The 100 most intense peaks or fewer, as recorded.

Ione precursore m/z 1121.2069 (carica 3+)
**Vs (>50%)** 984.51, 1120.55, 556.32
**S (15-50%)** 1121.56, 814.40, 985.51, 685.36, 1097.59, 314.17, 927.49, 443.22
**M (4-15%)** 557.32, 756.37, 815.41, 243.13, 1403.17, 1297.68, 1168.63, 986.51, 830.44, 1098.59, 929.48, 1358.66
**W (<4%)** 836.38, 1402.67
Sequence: IEAEIAELDDGEEKDM[Oxidation]FLEALGLEEPGLNR [0.90]
Formula: C144H229N35O55S | Mass error: +2.1 ppm | Cleavages seen: 12 of 29 | Neutral mass: 3360.599 Da
Ion assignments: 243.13 b2, 314.17 b3, 443.22 b4, 556.32 y5, 557.32 y5 isotope, 685.36 y6, 756.37 b7, 814.40 y7, 815.41 y7 isotope, 927.49 y8, 984.51 y9, 985.51 y9 isotope, 1097.59 y10, 1098.59 y10 isotope, 1168.63 y11, 1297.68 y12

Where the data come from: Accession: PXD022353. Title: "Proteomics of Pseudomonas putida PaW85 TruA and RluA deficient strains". The origin of the sample is Pseudomonas putida KT2440. The sample: strain: PaW85 (KT2440 isogenic); material: whole cells; genotype: wild type; medium: M9 glucose + casamino acids; time: mid-log phase. The sample was digested using trypsin. Note that the instrument was LTQ Orbitrap XL.